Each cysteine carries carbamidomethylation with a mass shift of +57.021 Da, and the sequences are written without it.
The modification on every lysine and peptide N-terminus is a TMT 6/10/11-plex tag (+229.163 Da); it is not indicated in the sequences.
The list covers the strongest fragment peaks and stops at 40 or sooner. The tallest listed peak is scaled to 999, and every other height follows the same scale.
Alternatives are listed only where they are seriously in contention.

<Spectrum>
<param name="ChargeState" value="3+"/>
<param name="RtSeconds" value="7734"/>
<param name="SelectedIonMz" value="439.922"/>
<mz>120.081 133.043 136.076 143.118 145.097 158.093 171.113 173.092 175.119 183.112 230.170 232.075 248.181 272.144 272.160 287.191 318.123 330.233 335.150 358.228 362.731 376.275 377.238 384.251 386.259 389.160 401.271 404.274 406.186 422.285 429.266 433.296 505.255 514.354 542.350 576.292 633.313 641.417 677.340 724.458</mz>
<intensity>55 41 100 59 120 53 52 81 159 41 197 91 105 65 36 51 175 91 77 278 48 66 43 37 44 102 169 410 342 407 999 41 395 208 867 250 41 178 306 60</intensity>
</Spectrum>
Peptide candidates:
1. GAALVTAVACR - firm, 99%
PTMs: only the fixed ones; Molecular formula: C53[13C]4H101N16[15N]O16S; Explained intensity: 78%; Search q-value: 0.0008; Species: Homo sapiens; Observed mass: 1316.744 Da
Annotation: [(133.043, "immonium C(cam)"), (143.118, "int. AV-CO"), (145.097, "int. TA-CO"), (158.093, "y1-NH3"), (171.113, "int. AV"), (173.092, "int. TA"), (175.119, "y1"), (230.170, "tag ion"), (232.075, "int. AC"), (272.160, "int. VTA"), (287.191, "b1"), (318.123, "y2-NH3"), (330.233, "a2"), (335.150, "y2"), (358.228, "b2"), (389.160, "y3-NH3"), (401.271, "a3"), (406.186, "y3"), (429.266, "b3"), (505.255, "y4"), (514.354, "a4"), (542.350, "b4"), (576.292, "y5"), (641.417, "b5"), (677.340, "y6"), (724.458, "b6-H2O")]

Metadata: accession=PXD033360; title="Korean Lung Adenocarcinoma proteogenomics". The sample was obtained from Homo sapiens. enzyme=trypsin. The instrument in this experiment was Q Exactive; ions were fragmented by HCD.